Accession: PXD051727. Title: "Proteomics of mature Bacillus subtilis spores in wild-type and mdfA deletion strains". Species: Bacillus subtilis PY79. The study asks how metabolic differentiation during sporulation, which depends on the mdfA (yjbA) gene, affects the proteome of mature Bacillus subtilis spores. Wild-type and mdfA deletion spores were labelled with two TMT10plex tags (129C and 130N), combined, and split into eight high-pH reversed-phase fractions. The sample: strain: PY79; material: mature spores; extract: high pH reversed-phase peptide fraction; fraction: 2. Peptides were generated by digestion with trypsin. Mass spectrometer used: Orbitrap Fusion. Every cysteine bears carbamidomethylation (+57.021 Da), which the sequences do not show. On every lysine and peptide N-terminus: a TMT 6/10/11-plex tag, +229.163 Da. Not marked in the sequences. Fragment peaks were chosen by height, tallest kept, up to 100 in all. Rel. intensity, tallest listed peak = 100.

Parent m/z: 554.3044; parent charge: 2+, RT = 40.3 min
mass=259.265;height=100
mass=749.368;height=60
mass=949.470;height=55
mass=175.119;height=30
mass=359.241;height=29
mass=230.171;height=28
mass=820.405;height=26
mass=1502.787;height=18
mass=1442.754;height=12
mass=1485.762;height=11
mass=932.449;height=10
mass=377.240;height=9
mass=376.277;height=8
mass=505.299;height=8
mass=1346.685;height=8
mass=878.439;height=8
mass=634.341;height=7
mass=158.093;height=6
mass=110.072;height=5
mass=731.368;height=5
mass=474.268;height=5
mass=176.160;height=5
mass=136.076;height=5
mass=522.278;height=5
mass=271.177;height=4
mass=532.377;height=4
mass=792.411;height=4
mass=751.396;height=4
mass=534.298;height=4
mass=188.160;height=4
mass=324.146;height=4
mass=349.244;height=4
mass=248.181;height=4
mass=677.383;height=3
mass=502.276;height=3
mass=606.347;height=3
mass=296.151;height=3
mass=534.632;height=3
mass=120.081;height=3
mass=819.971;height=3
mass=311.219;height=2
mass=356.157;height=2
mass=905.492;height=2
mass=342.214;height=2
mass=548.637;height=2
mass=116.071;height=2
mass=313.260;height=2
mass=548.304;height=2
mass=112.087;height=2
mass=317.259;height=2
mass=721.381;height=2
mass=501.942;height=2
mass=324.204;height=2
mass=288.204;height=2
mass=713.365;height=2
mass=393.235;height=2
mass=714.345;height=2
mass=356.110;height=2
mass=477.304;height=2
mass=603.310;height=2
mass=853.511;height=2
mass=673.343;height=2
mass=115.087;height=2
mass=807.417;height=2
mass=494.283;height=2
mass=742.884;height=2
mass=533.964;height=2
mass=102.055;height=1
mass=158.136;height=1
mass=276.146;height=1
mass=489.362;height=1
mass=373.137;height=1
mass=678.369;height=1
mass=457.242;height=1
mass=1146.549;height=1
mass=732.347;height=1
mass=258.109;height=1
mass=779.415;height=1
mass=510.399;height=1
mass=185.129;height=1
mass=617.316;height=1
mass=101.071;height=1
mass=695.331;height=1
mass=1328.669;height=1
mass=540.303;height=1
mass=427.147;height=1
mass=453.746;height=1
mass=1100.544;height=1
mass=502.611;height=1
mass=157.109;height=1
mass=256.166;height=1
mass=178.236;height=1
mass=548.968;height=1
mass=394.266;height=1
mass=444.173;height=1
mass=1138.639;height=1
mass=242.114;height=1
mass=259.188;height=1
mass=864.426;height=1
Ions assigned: y1 at 175.119, y2 at 288.204, y3 at 359.241, y4 at 474.268, y5 at 603.310, y6 at 731.368, b1 at 377.240, b2 at 505.299, b3 at 634.341, b4 at 749.368, b5 at 820.405, y1-H2O at 157.109, y1-NH3 at 158.093, y2-NH3 at 271.177, y3-NH3 at 342.214, y4-NH3 at 457.242, y6-H2O at 713.365, y6-NH3 at 714.345, b3-NH3 at 617.316, b4-NH3 at 732.347, a1 at 349.244, a2 at 477.304, a3 at 606.347, a5 at 792.411, QED internal at 373.137, QEDA internal at 444.173, Imm-Q at 101.071, Imm-E at 102.055, Imm-R-NH3 at 112.087, Imm-F at 120.081, intact tag at 230.171
Proposed peptide: FQEDALR (0.99)
Theoretical neutral mass: 1106.5923 Da | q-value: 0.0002 | Protein: CCA-adding enzyme (cca, P42977) | Position in protein: 151-157 | Protein's organism: Bacillus subtilis